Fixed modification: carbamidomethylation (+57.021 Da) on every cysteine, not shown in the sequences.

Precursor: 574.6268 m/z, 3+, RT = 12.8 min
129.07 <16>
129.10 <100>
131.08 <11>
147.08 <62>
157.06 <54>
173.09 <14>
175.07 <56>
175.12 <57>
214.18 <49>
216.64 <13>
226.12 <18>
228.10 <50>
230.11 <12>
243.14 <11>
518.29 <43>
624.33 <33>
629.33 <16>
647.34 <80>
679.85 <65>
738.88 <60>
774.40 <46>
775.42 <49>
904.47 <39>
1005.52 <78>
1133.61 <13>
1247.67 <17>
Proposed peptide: SSATQNKTEKETLER
Certainty: 0.99
Mods: none | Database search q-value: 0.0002 | Measured neutral mass: 1720.859 Da | Residues the ladder does not order: T4-Q5, T12-E14
Peak assignments: 175.12: y_1, 518.29: y_4, 647.34: y_5, 775.42: y_6, 904.47: y_7, 1005.52: y_8, 1133.61: y_9, 624.33: y_10++, 738.88: y_12++, 774.40: y_13++, 175.07: b_2, 629.33: y_5-H2O, 679.85: y_11-NH3++, 157.06: b_2-H2O, 228.10: b_3-H2O, 147.08: a_2, 173.09: internal-AT, 230.11: internal-TQ, 243.14: internal-NK

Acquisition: This one is from Dreissena polymorpha. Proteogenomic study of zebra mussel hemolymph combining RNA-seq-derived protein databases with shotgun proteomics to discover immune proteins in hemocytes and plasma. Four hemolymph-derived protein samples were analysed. The protease here was trypsin. Spectra from Q Exactive.